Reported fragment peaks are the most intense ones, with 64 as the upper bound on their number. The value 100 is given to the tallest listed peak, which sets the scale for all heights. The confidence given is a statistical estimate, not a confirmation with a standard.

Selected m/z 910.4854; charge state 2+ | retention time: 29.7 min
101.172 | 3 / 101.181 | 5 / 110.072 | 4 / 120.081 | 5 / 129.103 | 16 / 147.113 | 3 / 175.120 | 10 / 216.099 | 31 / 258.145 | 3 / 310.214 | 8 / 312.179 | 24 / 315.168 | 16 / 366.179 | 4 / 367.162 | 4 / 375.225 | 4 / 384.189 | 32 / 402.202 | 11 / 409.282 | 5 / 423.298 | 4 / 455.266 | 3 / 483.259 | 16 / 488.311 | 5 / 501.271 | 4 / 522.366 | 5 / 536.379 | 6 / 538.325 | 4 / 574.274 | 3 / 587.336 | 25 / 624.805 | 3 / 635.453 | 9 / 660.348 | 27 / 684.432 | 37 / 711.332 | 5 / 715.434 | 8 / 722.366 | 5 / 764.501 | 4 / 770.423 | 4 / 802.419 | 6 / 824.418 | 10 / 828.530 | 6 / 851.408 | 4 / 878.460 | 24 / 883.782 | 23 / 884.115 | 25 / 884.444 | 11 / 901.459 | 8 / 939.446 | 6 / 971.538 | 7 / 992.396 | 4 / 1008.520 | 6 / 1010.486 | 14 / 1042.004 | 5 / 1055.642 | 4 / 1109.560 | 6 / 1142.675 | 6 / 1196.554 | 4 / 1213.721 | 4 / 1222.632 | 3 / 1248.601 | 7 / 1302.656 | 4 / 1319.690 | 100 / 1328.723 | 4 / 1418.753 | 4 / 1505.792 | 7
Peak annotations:
  110.07 imm H
  120.08 imm F
  175.12 y(1)+
  216.10 b(2)+
  310.21 internal VPL
  312.18 y(2)+
  315.17 b(3)+
  366.18 internal DIH
  384.19 b(4)-H2O+
  402.20 b(4)+
  409.28 internal VPLV
  483.26 b(5)-H2O+
  501.27 b(5)+
  574.27 y(4)+
  660.35 y(11)++
  711.33 y(5)+
  824.42 y(6)+
  939.45 y(7)+
  1010.49 y(8)+
  1109.56 y(9)+
  1222.63 y(10)+
  1302.66 y(11)-NH3+
  1319.69 y(11)+
  1418.75 y(12)+
  1505.79 y(13)+
Call: SQVSVPLVADIHFDHR [99%]
Modifications: none | Formula: C81H126N24O24 | Share of listed intensity explained: 53% | Protein match: 4-hydroxy-3-methylbut-2-en-1-yl diphosphate synthase (flavodoxin) (ispG, Q72CD9) | Location: 96-111 | Species: Nitratidesulfovibrio vulgaris | Observed mass: 1818.956 Da | Order taken from the database: S1-Q2, F13-D14

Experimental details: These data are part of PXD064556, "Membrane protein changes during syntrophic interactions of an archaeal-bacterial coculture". Species in the dataset: Nitratidesulfovibrio vulgaris str. Hildenborough and Methanococcus maripaludis S2. The sample: material: whole cells; medium: CCMA medium, anaerobic, 37 °C; time: stationary phase. The digest was prepared with trypsin. Acquisition: HCD on Orbitrap Exploris 480.